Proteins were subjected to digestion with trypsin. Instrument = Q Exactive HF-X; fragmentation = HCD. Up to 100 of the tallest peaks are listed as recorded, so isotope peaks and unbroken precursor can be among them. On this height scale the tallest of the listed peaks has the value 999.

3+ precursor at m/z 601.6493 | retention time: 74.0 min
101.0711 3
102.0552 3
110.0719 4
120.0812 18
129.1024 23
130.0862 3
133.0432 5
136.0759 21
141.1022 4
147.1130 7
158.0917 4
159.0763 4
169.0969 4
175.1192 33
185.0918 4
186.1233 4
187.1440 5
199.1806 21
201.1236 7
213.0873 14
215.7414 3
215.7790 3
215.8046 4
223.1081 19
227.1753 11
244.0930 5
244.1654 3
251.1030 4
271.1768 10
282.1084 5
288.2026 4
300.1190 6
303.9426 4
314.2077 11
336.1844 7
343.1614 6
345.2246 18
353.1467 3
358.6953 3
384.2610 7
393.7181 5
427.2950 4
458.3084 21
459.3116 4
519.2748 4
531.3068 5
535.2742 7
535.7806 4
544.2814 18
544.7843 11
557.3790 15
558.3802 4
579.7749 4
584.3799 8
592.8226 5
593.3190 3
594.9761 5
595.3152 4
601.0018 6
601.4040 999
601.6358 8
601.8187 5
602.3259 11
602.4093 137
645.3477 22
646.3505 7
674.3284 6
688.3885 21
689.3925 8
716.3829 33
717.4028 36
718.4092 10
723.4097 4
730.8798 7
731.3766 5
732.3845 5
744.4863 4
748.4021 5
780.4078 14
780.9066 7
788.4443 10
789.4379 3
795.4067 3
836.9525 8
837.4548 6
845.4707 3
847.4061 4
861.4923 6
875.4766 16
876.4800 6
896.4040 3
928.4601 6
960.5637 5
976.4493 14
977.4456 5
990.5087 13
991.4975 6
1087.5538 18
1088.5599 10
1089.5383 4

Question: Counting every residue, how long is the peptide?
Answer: The peptide is 17 residues long.

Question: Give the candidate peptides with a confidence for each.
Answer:
* GRVFANAPDSAC[Carbamidomethyl]VIGLR | 0.99

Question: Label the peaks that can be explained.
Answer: imm F at 120.0812; imm C(cam) at 133.0432; int. AP-CO at 141.1022; y1-NH3 at 158.0917; int. SA at 159.0763; int. AP at 169.0969; y1 at 175.1192; int. PD-CO at 185.0918; int. PD at 213.0873; y2-NH3 at 271.1768; int. PDS-H2O at 282.1084; y2 at 288.2026; int. PDS at 300.1190; y3 at 345.2246; b7²⁺ at 358.6953; y4 at 458.3084; y4 iso1 at 459.3116; b5 at 531.3068; y10-H2O²⁺ at 535.2742; y10-H2O²⁺ iso1 at 535.7806; y10²⁺ at 544.2814; y10²⁺ iso1 at 544.7843; y5 at 557.3790; y5 iso1 at 558.3802; b6 at 645.3477; b6 iso1 at 646.3505; a7 at 688.3885; a7 iso1 at 689.3925; b7 at 716.3829; y6 at 717.4028; y6 iso1 at 718.4092; y7 at 788.4443; y15²⁺ at 795.4067; y8 at 875.4766; y8 iso1 at 876.4800; b9 at 928.4601; y9 at 990.5087; y10 at 1087.5538; y10 iso1 at 1088.5599

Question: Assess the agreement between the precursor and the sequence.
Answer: From the calculated m/z, 601.6492, an error of +0.2 ppm follows.

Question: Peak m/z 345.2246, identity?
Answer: m/z 345.2246: y3, the last 3 residues (GLR), charge 1+.

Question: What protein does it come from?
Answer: ATP-dependent 6-phosphofructokinase, liver type (Pfkl, P12382), residues 697 to 713.